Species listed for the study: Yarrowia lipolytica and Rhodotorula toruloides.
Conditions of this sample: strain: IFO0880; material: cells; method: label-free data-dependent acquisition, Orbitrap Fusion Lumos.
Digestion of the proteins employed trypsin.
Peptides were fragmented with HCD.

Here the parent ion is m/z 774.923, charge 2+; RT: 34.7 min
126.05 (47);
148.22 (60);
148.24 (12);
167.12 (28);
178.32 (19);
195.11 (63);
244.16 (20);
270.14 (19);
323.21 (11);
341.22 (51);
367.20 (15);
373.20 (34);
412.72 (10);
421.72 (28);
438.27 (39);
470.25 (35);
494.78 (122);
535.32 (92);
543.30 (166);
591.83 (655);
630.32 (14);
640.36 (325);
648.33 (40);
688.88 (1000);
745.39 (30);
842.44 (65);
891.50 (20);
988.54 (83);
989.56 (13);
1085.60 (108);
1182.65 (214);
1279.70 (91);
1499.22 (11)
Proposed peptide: TAPPPPPPTSAPPPPK
Match confidence: very high
Explained intensity: 88%
Precursor neutral mass: 1547.831 Da
Order taken from the database: T1-A2, P8-A11, P15-K16
Fragment matches: 167.12 (internal-PP-CO), 195.11 (internal-PP), 244.16 (y2), 270.14 (b3), 323.21 (y3-H2O), 341.22 (y3), 367.20 (b4), 438.27 (y4), 494.78 (y10^2), 535.32 (y5), 543.30 (y11^2), 591.83 (y12^2), 640.36 (y13^2), 688.88 (y14^2), 891.50 (y9), 988.54 (y10), 1085.60 (y11), 1182.65 (y12), 1279.70 (y13)